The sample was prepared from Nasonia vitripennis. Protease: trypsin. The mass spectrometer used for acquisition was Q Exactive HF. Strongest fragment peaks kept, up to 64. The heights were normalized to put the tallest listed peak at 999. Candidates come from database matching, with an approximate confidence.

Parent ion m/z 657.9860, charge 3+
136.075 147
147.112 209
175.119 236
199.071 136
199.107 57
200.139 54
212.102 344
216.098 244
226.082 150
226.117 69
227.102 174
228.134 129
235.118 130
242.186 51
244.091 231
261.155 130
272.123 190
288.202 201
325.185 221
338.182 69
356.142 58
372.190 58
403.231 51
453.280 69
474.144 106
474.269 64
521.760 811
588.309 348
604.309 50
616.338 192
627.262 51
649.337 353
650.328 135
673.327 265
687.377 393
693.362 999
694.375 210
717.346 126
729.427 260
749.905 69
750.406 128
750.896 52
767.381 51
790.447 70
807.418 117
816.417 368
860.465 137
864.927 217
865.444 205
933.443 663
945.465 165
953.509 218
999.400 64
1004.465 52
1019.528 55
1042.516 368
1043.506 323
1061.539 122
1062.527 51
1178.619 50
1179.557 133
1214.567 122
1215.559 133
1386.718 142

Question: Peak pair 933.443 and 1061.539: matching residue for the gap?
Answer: Delta = 128.096; match: lysine (K) (residue mass 128.095).

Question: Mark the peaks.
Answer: [(147.112, "y1 +K"), (673.327, "y5"), (933.443, "y7 +PY"), (1061.539, "y8 +K"), (693.362, "y11++ +PNI"), (749.905, "y12++ +I"), (807.418, "y13++ +D"), (864.927, "y14++ +D"), (244.091, "b2 +NE"), (474.144, "b4 +DD"), (226.082, "b2-H2O"), (216.098, "a2"), (325.185, "int(IPN)"), (453.280, "int(PNIK)"), (136.075, "immonium Y")]

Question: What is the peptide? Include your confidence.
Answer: NEDDIPNIKPYPYHEK (99%)
Further peaks fit a co-eluting peptide: VGDPEEVNALDR/2 at m/z 657.32, with y1 175.119, b3 272.123, y3 403.231, y5 588.309, b6 627.262, y6 687.377, y7 816.417, y8 945.465, y9 1042.516, y11 1214.567